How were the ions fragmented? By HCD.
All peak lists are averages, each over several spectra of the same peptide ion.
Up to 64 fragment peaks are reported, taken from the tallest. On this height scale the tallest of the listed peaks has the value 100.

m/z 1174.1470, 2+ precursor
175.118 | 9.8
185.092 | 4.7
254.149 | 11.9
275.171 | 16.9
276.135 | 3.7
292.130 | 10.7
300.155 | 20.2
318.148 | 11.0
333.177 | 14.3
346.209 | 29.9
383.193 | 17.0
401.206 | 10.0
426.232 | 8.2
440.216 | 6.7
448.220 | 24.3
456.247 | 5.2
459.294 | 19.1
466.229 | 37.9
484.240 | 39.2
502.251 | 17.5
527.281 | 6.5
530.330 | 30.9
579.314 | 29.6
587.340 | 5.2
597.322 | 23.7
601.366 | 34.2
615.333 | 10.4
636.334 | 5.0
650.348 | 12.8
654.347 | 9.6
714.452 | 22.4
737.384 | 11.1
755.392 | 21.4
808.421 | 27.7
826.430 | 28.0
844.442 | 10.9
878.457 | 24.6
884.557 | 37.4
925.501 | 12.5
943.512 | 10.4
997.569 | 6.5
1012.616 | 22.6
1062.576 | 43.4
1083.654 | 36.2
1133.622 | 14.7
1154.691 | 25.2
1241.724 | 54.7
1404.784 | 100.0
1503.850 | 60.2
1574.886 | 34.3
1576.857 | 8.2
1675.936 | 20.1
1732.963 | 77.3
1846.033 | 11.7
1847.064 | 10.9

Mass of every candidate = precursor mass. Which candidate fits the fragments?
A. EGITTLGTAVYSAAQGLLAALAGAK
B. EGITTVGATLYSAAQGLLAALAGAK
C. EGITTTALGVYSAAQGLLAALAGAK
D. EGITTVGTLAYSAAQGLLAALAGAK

Answer: A

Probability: 99%
Identified fragments:
- 275.171: y3
- 300.155: b3
- 346.209: y4
- 383.193: b4-H2O
- 401.206: b4
- 459.294: y5
- 484.240: b5-H2O
- 502.251: b5
- 530.330: y6
- 587.340: a6
- 597.322: b6-H2O
- 601.366: y7
- 615.333: b6
- 654.347: b7-H2O
- 714.452: y8
- 755.392: b8-H2O
- 826.430: b9-H2O
- 844.442: b9
- 884.557: y10
- 925.501: b10-H2O
- 943.512: b10
- 1012.616: y11
- 1083.654: y12
- 1154.691: y13
- 1241.724: y14
- 1404.784: y15
- 1503.850: y16
- 1574.886: y17
- 1675.936: y18
- 1732.963: y19
- 1846.033: y20
- 1847.064: y20 13C